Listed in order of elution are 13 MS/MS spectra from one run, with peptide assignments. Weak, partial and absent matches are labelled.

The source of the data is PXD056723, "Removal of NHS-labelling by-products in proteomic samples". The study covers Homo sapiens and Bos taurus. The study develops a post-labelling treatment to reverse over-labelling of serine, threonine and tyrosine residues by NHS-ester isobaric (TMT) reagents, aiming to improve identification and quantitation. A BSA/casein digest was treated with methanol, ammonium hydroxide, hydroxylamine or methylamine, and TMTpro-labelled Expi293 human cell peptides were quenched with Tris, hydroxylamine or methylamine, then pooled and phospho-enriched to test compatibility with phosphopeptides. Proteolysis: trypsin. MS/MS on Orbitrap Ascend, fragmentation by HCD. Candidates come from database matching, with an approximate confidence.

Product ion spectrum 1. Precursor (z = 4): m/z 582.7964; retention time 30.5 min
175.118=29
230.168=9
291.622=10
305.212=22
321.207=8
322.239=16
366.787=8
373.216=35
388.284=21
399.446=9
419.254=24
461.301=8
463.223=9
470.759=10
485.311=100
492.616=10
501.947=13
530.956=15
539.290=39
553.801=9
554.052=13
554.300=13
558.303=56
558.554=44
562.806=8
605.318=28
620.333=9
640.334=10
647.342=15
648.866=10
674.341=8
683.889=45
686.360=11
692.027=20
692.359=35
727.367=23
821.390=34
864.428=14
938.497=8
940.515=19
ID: [TMTpro]-NADSEIK[TMTpro]HSTPS[Phospho]PTR
Assignment confidence: 95%
Fragment matches: 175.118 is y1, 305.212 is tag ion, 373.216 is y3, 419.254 is b1, 501.947 is b8^3, 530.956 is b9^3, 539.290 is y5-H3PO4, 558.303 is precursor-H3PO4^4, 558.554 is precursor-H3PO4^4 M+1, 605.318 is b3, 640.334 is y6-H3PO4, 648.866 is y9-H3PO4^2, 674.341 is b4-H2O, 683.889 is b7^2, 727.367 is y7-H3PO4, 821.390 is b5, 864.428 is y8-H3PO4

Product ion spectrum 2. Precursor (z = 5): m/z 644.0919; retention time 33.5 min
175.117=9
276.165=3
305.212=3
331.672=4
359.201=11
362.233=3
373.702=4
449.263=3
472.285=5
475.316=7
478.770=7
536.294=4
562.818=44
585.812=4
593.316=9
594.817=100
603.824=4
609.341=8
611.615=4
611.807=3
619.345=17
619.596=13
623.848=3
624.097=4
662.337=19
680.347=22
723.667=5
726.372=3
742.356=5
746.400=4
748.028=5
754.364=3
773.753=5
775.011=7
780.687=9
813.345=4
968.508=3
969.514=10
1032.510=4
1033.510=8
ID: [TMTpro]-SGSGSVGNGSSRYS[Phospho]PSQNS[Phospho]PIHHIPSR
Assignment confidence: 45%
Not ruled out: [TMTpro]-SGSGSVGNGS[Phospho]SRYSPSQNS[Phospho]PIHHIPSR, 10%; [TMTpro]-SGSGSVGNGSS[Phospho]RYSPSQNS[Phospho]PIHHIPSR, 10%; [TMTpro]-SGSGSVGNGSSRYS[Phospho]PS[Phospho]QNSPIHHIPSR, 10%
The peaks do not settle the modification site.
Fragment matches under the best match: 175.117 is y1, 305.212 is tag ion, 359.201 is y3, 373.702 is y6^2, 449.263 is b2, 472.285 is y4, 478.770 is y8^2, 536.294 is b3, 593.316 is b4, 609.341 is y5, 662.337 is b5-H2O, 680.347 is b5, 726.372 is y13-H3PO4^2, 742.356 is b13-NH3^2, 746.400 is y6, 813.345 is y21^3

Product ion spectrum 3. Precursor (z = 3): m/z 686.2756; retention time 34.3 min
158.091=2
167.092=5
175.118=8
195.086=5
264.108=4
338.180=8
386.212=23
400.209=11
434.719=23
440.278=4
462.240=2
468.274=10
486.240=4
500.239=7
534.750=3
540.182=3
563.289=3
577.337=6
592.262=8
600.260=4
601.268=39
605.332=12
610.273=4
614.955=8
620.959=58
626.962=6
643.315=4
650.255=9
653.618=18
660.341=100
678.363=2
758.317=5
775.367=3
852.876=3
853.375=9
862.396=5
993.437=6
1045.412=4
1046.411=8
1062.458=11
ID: [TMTpro]-YHGHS[Phospho]MSDPGVS[Phospho]YR
Assignment confidence: 99%
Fragment matches: 158.091 is y1-NH3, 167.092 is internal HG-CO, 175.118 is y1, 195.086 is internal HG, 338.180 is y2, 400.209 is b4^2, 434.719 is b5-H3PO4^2, 440.278 is a1, 468.274 is b1, 500.239 is b6-H3PO4^2, 563.289 is y5-H3PO4, 577.337 is a2, 601.268 is b8-H3PO4^2, 605.332 is b2, 650.255 is b8^2, 653.618 is precursor-H3PO4^3, 660.341 is y6-H3PO4, 758.317 is y6, 775.367 is y7-H3PO4, 862.396 is y8-H3PO4, 993.437 is y9-H3PO4

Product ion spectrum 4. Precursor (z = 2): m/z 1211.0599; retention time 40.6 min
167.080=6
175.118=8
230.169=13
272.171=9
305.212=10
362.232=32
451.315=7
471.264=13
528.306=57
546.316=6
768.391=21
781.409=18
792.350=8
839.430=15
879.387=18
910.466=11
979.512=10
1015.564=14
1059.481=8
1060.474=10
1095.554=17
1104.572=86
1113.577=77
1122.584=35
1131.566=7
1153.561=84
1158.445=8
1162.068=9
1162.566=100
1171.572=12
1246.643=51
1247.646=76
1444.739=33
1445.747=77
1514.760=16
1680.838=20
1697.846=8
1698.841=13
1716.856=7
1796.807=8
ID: [TMTpro]-GPS[Phospho]PSS[Phospho]PTPPAAAAPAEQAPR
Assignment confidence: 60%
Not ruled out: [TMTpro]-GPS[Phospho]PS[Phospho]SPTPPAAAAPAEQAPR, 35%
The peaks do not settle the modification site.
Fragment matches under the best match: 175.118 is y1, 272.171 is y2, 305.212 is tag ion, 362.232 is b1, 471.264 is y4, 528.306 is b3-H3PO4, 768.391 is y7, 792.350 is b5-H2O, 839.430 is y8, 879.387 is b6-H3PO4, 910.466 is y9, 1162.068 is precursor-H3PO4^2, 1246.643 is y13, 1247.646 is y13 M+1, 1444.739 is y15, 1697.846 is y18-H3PO4, 1698.841 is y18-H3PO4 M+1

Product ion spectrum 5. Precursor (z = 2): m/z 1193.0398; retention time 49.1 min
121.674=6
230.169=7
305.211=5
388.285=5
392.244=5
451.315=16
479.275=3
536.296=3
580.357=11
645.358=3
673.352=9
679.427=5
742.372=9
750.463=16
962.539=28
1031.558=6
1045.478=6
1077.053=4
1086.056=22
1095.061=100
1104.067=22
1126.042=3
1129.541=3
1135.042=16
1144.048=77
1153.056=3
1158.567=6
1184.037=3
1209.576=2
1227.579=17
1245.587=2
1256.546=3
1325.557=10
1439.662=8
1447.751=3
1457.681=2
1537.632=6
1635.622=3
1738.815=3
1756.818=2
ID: [TMTpro]-SSGHS[Phospho]SSELS[Phospho]PDAVEK[TMTpro]
Assignment confidence: 95%
Fragment matches: 305.211 is tag ion, 392.244 is b1, 451.315 is y1, 479.275 is b2, 536.296 is b3, 580.357 is y2, 645.358 is a4, 673.352 is b4, 679.427 is y3, 742.372 is b5-H3PO4, 750.463 is y4, 962.539 is y6, 1031.558 is y7-H3PO4, 1045.478 is b8-H3PO4, 1129.541 is y7, 1144.048 is precursor-H3PO4^2, 1158.567 is b9-H3PO4, 1184.037 is precursor-H2O^2, 1256.546 is b9, 1325.557 is b10-H3PO4, 1447.751 is y11-H3PO4, 1537.632 is b12-H3PO4, 1635.622 is b12

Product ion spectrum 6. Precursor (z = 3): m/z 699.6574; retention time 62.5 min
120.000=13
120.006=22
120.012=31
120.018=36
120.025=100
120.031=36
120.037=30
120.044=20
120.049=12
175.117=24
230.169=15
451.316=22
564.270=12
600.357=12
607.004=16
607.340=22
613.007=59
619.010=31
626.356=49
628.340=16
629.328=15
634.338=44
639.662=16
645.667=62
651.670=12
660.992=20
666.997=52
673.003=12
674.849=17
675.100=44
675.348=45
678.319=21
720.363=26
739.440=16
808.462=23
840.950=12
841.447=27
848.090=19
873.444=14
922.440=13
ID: [TMTpro]-LM[Oxidation]RS[Phospho]STDS[Phospho]LPGPISR
Assignment confidence: 65%
Not ruled out: [TMTpro]-LM[Oxidation]RSS[Phospho]TDS[Phospho]LPGPISR, 10%; [TMTpro]-LM[Oxidation]RSST[Phospho]DS[Phospho]LPGPISR, 10%
The peaks do not settle the modification site.
Fragment matches under the best match: 175.117 is y1, 626.356 is y6, 666.997 is precursor-H3PO4^3, 739.440 is y7, 808.462 is y8-H3PO4

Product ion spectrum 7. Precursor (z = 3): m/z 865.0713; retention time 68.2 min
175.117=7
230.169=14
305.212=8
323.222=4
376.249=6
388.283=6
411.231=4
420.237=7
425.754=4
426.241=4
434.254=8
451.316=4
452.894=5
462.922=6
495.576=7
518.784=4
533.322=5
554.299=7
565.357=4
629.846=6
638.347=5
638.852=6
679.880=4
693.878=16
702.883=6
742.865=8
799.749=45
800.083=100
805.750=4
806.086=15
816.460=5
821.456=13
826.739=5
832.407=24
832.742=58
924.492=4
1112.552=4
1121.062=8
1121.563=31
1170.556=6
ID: [TMTpro]-EVLYDS[Phospho]EGLS[Phospho]GEERGGK[TMTpro]
Assignment confidence: 95%
Fragment matches: 305.212 is tag ion, 425.754 is y5^2, 434.254 is b1, 451.316 is y1, 518.784 is y7^2, 533.322 is b2, 565.357 is y3, 638.347 is y10-H3PO4^2, 638.852 is y10-H3PO4^2 M+1, 832.407 is precursor-H3PO4^3, 832.742 is precursor-H3PO4^3 M+1, 924.492 is b5

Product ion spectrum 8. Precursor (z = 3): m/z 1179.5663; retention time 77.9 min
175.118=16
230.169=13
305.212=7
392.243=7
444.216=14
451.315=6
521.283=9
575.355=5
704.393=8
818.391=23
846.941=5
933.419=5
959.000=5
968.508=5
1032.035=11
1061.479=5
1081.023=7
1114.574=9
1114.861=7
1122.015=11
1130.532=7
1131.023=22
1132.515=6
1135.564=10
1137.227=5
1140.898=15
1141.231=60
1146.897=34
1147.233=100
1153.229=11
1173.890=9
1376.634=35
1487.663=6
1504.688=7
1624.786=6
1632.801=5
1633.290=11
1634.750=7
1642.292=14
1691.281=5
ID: [TMTpro]-SEPVK[TMTpro]EES[Phospho]SELEQPFAQDTSSVGPDR
Assignment confidence: 50%
Not ruled out: [TMTpro]-SEPVK[TMTpro]EESS[Phospho]ELEQPFAQDTSSVGPDR, 50%
The peaks do not settle the modification site.
Fragment matches under the best match: 175.118 is y1, 305.212 is tag ion, 392.243 is b1, 444.216 is y4, 521.283 is b2, 575.355 is b5^2, 704.393 is b7^2, 818.391 is y8, 846.941 is b10-H3PO4^2, 933.419 is y9, 1032.035 is b13-H3PO4^2, 1061.479 is y10, 1081.023 is b13^2, 1132.515 is y11, 1146.897 is precursor-H3PO4^3, 1147.233 is precursor-H3PO4^3 M+1, 1173.890 is precursor-NH3^3, 1376.634 is y13, 1487.663 is y14-NH3, 1504.688 is y14, 1632.801 is b25-H3PO4^2, 1633.290 is b25-H3PO4^2 M+1

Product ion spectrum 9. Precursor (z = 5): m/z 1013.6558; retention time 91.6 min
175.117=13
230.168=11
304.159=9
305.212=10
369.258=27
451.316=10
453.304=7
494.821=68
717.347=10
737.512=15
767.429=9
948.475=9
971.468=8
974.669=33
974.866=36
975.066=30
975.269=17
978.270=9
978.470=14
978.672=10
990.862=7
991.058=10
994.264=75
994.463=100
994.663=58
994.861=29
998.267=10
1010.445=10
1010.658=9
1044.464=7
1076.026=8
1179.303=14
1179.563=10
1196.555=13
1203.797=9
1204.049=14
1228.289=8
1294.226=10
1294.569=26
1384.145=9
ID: [TMTpro]-K[TMTpro]PAT[Phospho]PAEDDEDDDIDLFGS[Phospho]DNEEEDK[TMTpro]EAAQLREER
Assignment confidence: 90%
Fragment matches: 175.117 is y1, 304.159 is y2, 305.212 is tag ion, 369.258 is b1^2, 453.304 is b3^2, 494.821 is b4-H3PO4^2, 717.347 is y15^3, 737.512 is b1, 767.429 is y10^2, 1044.464 is b13^2

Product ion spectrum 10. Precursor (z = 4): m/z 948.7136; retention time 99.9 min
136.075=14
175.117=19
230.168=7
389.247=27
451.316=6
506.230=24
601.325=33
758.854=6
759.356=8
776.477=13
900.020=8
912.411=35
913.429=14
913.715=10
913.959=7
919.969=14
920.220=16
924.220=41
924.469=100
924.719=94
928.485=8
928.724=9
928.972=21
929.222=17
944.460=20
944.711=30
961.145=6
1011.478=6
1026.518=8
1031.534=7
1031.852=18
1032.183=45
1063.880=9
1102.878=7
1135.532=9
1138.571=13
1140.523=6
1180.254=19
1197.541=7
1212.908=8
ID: [Acetyl]-SYGRPPPDVEGMTSLK[TMTpro]VDNLTYRTS[Phospho]PDTLR
Assignment confidence: 65%
Not ruled out: [Acetyl]-SYGRPPPDVEGMTSLK[TMTpro]VDNLTY[Phospho]RTSPDTLR, 15%; [Acetyl]-SYGRPPPDVEGMTSLK[TMTpro]VDNLTYRT[Phospho]SPDTLR, 5%; [Acetyl]-SYGRPPPDVEGMTSLK[TMTpro]VDNLT[Phospho]YRTSPDTLR, 5%
The peaks do not settle the modification site.
Fragment matches under the best match: 136.075 is immonium Y, 175.117 is y1, 389.247 is y3, 506.230 is b4, 601.325 is y5, 758.854 is y12^2, 759.356 is y12^2 M+1, 912.411 is b8, 924.220 is precursor-H3PO4^4, 924.469 is precursor-H3PO4^4 M+1, 924.719 is precursor-H3PO4^4 M+2, 944.460 is precursor-NH3^4, 944.711 is precursor-NH3^4 M+1, 1011.478 is b9, 1031.534 is b16^2, 1138.571 is b18^2, 1140.523 is b10, 1197.541 is b11

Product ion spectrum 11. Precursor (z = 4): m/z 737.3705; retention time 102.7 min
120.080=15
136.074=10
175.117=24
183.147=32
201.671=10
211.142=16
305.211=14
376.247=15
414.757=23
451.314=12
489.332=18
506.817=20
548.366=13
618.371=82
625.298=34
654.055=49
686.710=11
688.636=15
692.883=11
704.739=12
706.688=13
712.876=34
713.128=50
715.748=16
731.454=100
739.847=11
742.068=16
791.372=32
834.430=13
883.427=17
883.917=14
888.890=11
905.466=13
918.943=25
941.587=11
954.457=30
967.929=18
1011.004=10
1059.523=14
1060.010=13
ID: [TMTpro]-ALELPLAASSIPRPRT[Phospho]PS[Phospho]PESHR
Assignment confidence: 95%
Fragment matches: 175.117 is y1, 183.147 is internal LP-CO, 211.142 is internal LP, 305.211 is tag ion, 376.247 is b1, 489.332 is b2, 618.371 is b3, 625.298 is y5, 686.710 is b16^3, 712.876 is precursor-H3PO4^4, 713.128 is precursor-H3PO4^4 M+1, 731.454 is b4, 739.847 is y12-H3PO4^2, 791.372 is y7-H3PO4, 883.427 is y15-H3PO4^2, 888.890 is y14^2, 918.943 is y16-H3PO4^2, 941.587 is b6, 954.457 is y17-H3PO4^2, 967.929 is y16^2, 1011.004 is y18-H3PO4^2, 1059.523 is y19-H3PO4^2

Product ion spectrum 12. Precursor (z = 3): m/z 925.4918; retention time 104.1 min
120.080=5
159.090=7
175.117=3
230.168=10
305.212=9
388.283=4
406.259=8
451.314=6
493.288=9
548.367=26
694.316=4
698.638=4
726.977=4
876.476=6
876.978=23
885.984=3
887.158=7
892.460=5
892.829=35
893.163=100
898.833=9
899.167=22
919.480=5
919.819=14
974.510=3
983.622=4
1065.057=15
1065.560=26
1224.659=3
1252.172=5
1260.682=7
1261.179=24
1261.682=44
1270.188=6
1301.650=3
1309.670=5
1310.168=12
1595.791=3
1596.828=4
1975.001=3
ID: [TMTpro]-TSPSGGTWSSVVSGVPRLS[Phospho]PK[TMTpro]
Assignment confidence: 85%
Fragment matches: 159.090 is immonium W, 305.212 is tag ion, 406.259 is b1, 451.314 is y1, 493.288 is b2, 548.367 is y2, 892.460 is b7, 892.829 is precursor-H3PO4^3, 893.163 is precursor-H3PO4^3 M+1, 919.480 is precursor-H2O^3, 919.819 is precursor-NH3^3, 983.622 is y6-H3PO4, 1065.057 is b19-H3PO4^2, 1065.560 is b19-H3PO4^2 M+1

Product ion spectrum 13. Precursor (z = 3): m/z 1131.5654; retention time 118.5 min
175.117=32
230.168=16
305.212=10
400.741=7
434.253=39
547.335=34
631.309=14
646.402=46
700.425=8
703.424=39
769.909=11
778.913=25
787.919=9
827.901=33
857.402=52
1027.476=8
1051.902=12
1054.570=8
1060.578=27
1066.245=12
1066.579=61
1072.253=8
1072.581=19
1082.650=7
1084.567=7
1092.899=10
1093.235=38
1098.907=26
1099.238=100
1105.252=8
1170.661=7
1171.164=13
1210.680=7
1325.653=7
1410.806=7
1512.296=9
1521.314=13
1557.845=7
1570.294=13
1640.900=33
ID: [TMTpro]-ELVGPPLAETVFT[Phospho]PK[TMTpro]TS[Phospho]PENVQDR
Assignment confidence: 80%
Not ruled out: [TMTpro]-ELVGPPLAETVFT[Phospho]PK[TMTpro]T[Phospho]SPENVQDR, 5%
The peaks do not settle the modification site.
Fragment matches under the best match: 175.117 is y1, 305.212 is tag ion, 434.253 is b1, 547.335 is b2, 631.309 is y5, 646.402 is b3, 703.424 is b4, 778.913 is y11-H3PO4^2, 827.901 is y11^2, 857.402 is y7, 1027.476 is y9-H3PO4, 1098.907 is precursor-H3PO4^3, 1099.238 is precursor-H3PO4^3 M+1, 1210.680 is b9, 1410.806 is b11, 1640.900 is b13-H3PO4